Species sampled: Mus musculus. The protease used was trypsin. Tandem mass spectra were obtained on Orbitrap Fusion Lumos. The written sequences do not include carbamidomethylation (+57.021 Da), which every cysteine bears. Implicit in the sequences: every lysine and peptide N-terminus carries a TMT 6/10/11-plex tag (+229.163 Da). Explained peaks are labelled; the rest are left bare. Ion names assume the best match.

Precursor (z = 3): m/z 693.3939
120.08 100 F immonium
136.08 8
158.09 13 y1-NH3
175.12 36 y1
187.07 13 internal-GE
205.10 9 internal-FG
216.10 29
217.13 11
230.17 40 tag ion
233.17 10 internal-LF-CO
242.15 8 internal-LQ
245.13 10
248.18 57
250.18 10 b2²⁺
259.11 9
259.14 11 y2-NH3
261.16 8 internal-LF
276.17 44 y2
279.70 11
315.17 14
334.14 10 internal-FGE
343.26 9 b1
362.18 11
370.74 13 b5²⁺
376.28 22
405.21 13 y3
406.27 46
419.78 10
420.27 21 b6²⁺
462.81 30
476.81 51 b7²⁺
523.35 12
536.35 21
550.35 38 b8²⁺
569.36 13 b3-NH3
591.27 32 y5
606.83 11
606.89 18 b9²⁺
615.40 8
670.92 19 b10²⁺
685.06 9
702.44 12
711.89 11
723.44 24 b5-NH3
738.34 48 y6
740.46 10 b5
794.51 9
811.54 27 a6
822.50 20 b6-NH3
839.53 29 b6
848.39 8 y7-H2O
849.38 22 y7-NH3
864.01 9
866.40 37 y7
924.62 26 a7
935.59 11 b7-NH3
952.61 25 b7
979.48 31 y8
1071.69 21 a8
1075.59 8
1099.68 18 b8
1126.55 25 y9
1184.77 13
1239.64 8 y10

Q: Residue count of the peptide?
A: Length: 16 residues.

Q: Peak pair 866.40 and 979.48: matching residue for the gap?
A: The difference is 113.08, which corresponds to leucine or isoleucine (L/I), residue mass 113.08.

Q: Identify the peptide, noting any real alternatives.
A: LRSPGVLFLQFGEETR, high

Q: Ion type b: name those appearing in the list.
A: b1, b2, b5, b6, b7, b8, b9 and b10.